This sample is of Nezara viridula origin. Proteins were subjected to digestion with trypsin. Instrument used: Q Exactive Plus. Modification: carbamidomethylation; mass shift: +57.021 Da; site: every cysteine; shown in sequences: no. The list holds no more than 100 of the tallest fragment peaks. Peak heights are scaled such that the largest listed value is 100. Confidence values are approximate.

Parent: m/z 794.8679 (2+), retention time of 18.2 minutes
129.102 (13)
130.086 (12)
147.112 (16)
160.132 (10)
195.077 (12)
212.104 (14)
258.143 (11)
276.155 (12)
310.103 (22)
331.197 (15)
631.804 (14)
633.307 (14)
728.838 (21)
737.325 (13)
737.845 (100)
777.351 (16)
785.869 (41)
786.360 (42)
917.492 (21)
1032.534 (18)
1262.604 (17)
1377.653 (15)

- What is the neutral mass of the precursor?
  A neutral mass of 1587.721 Da follows from (m/z − 1.00728) × 2.

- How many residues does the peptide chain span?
  It has 14 residues.

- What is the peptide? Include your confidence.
  NPDTEDGVKEDLEK (confidence 99%)

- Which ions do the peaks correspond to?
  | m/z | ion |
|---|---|
| 147.112 | y1 +K |
| 276.155 | y2 +E |
| 633.307 | y5 +EDL |
| 917.492 | y8 +GVK |
| 1032.534 | y9 +D |
| 1262.604 | y11 +TE |
| 631.804 | y11(2+) |
| 1377.653 | y12 +D |
| 737.845 | y13(2+) +P |
| 212.104 | b2 +NP |
| 129.102 | y1-H2O |
| 130.086 | y1-NH3 |
| 258.143 | y2-H2O |
| 728.838 | y13-H2O(2+) |
| 195.077 | b2-NH3 |
| 310.103 | b3-NH3 |
| 785.869 | prec-H2O(2+) |
| 786.360 | prec-NH3(2+) |

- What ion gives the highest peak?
  The ion observed at m/z 737.845 is y13(2+). It represents the last 13 residues (PDTEDGVKEDLEK), charge 2+.

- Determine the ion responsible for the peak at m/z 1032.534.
  Ion y9 is the peak at m/z 1032.534: the last 9 residues (DGVKEDLEK), charge 1+.